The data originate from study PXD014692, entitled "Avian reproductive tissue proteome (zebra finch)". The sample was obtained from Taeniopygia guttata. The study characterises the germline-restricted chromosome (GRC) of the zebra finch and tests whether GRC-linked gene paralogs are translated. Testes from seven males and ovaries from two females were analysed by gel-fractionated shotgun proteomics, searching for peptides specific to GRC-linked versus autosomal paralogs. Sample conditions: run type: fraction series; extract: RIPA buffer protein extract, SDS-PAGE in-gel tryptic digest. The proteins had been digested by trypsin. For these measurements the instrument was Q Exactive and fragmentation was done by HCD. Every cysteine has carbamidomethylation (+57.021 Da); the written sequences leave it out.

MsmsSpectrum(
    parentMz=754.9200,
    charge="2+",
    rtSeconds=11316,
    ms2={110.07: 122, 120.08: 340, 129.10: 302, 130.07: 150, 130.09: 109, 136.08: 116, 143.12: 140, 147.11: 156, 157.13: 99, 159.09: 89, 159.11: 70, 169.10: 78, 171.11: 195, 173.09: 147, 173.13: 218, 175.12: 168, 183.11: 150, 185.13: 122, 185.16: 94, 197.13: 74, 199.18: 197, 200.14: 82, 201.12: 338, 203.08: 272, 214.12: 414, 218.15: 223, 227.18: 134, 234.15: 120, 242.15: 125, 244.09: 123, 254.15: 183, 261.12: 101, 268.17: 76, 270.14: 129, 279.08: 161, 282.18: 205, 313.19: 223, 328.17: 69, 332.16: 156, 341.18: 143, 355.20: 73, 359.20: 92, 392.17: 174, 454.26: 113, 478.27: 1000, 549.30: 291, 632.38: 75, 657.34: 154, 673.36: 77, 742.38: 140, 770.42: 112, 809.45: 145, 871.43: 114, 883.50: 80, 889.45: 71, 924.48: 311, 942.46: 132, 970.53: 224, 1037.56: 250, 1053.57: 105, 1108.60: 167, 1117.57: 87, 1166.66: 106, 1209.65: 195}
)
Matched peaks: 120.08 imm(F), 129.10 y1-H2O, 130.09 y1-NH3, 136.08 imm(Y), 147.11 y1, 157.13 internal-AL-CO, 169.10 internal-AP, 173.09 internal-TA, 173.13 a2, 183.11 b2-H2O, 185.13 internal-AL, 200.14 y2-H2O, 201.12 b2, 218.15 y2, 261.12 internal-PY, 282.18 b3-H2O, 332.16 internal-APY, 454.26 b5-H2O, 478.27 y4, 549.30 y5, 924.48 y8, 1037.56 y9, 1108.60 y10, 1209.65 y11
Putative IDs:
  LSVTALDFLAPYAK	99%
Mods: none
Elemental formula: C72H113N15O20
Share of listed intensity explained: 49%
Protein match: 60S ribosome subunit biogenesis protein NIP7 homolog (NIP7, A0A674H4J8)
Protein positions: 136-149
Observed mass: 1507.825 Da